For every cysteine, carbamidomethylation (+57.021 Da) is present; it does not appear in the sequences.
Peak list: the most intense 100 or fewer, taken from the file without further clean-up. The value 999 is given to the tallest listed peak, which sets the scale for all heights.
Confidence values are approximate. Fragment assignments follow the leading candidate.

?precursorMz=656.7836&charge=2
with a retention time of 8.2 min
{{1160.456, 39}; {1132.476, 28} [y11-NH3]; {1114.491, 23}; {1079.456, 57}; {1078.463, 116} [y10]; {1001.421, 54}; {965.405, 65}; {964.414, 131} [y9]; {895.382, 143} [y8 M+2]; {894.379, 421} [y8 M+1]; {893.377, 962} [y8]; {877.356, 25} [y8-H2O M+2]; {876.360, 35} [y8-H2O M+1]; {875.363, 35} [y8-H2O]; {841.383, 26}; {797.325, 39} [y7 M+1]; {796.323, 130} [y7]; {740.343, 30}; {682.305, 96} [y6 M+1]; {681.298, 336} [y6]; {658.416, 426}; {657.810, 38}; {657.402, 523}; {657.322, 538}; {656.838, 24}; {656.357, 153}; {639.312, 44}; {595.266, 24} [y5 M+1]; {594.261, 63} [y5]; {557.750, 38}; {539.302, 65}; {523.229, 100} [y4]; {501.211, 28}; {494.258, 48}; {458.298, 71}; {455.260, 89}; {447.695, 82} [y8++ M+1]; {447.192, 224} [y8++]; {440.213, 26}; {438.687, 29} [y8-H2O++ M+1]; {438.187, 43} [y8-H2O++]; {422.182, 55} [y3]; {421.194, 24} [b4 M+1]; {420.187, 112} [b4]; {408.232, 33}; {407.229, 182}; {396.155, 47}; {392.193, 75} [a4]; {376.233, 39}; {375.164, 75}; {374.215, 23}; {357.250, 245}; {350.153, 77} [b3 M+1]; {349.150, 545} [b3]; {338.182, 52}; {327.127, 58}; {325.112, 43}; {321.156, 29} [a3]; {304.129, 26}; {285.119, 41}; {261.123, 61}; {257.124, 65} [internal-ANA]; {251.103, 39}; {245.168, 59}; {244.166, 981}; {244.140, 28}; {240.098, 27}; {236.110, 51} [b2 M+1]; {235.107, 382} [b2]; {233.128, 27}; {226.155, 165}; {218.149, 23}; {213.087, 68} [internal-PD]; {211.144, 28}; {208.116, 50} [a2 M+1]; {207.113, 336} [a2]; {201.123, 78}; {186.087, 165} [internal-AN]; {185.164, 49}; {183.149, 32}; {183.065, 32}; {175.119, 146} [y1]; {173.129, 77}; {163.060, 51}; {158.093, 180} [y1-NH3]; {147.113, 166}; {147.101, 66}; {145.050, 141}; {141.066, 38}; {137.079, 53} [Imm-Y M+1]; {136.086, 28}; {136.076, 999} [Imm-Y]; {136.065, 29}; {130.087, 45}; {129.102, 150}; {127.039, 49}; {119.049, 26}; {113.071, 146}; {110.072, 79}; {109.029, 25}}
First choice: YANAPDSATSCR (near certain, 99%)
Modifications: only the fixed ones; Calculated mass: 1311.5514 Da; Precursor error: +1.0 ppm; Share of listed intensity explained: 52%; Backbone bonds with an ion: 9 of 11; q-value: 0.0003; Measured neutral mass: 1311.553 Da; Order not shown by the fragments: Y1-A2, S10-C11

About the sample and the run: The biological material was derived from Chlamydomonas reinhardtii. Sample details: strain: 21gr (CC-1690, mt+); genotype: wild type; material: cilia. Digestion of the proteins employed trypsin. How were the spectra acquired? On Q Exactive HF, using HCD.